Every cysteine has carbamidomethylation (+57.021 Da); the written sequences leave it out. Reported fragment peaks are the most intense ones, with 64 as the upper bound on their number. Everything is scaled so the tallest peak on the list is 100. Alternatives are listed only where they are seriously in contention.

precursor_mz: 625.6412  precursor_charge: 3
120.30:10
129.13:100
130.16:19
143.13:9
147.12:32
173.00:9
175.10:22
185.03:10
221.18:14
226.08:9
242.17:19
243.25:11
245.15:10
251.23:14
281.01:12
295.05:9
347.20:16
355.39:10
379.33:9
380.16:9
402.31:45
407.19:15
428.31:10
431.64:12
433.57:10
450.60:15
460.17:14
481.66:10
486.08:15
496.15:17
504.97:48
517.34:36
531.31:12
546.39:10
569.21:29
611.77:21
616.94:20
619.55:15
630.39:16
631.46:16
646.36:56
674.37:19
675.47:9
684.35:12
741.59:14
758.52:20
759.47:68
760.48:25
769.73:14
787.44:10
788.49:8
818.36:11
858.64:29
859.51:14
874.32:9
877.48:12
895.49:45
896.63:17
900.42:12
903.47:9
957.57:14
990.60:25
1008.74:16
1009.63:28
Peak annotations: 175.10: y1, 402.31: y4, 517.34: y5, 531.31: b5, 646.36: y6, 674.37: a7, 684.35: b7-H2O, 759.47: y7, 760.48: y7 M+1, 858.64: y8, 859.51: y8 M+1, 900.42: b9-H2O, 957.57: y9
Rank 1: TKDADGNDTVVLEDGGIR (confidence 99%)
Modifications: none | Formula: C76H127N23O32 | Share of listed intensity explained: 29% | Bonds covered: 8 of 17 | Organism: Mycolicibacterium smegmatis

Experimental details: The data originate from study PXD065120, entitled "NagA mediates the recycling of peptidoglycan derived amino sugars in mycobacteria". The biological material was derived from Mycolicibacterium smegmatis. Sample details: material: whole cells; medium: Middlebrook 7H9; time: mid-exponential phase (OD600 0.8); genotype: wild type. Proteins were subjected to digestion with trypsin. Instrument = Orbitrap Fusion. MS2 resolution: low (0.5 m/z tolerance).